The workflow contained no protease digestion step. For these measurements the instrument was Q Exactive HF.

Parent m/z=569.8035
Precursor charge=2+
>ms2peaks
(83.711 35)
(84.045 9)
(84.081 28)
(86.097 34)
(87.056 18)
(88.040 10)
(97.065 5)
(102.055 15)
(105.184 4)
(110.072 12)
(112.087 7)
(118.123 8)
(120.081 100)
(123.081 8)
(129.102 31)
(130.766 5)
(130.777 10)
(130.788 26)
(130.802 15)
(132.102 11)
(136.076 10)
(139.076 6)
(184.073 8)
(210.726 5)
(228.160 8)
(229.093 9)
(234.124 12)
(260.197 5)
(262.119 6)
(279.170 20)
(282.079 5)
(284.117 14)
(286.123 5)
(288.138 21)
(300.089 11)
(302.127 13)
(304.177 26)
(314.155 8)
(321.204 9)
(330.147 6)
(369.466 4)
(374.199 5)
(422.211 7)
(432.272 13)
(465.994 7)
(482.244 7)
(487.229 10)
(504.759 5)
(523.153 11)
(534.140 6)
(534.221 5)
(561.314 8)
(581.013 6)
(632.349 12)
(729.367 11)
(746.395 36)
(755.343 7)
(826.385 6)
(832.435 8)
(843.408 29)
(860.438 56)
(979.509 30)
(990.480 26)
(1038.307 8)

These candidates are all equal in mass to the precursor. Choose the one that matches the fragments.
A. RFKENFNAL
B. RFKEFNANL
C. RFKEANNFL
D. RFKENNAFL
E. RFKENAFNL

Option C, RFKEANNFL.

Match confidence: very strong
Annotation: 84.045 -> imm E-H2O, 84.081 -> imm K-NH3, 86.097 -> imm L/I, 87.056 -> imm N, 102.055 -> imm E, 112.087 -> imm R-NH3, 120.081 -> imm F, 132.102 -> y1, 229.093 -> int(NN), 234.124 -> int(NF-CO), 262.119 -> int(NF), 279.170 -> y2, 304.177 -> b2, 422.211 -> b7-NH3^2+, 432.272 -> b3, 561.314 -> b4, 632.349 -> b5, 729.367 -> b6-NH3, 746.395 -> b6, 843.408 -> b7-NH3, 860.438 -> b7, 990.480 -> b8-NH3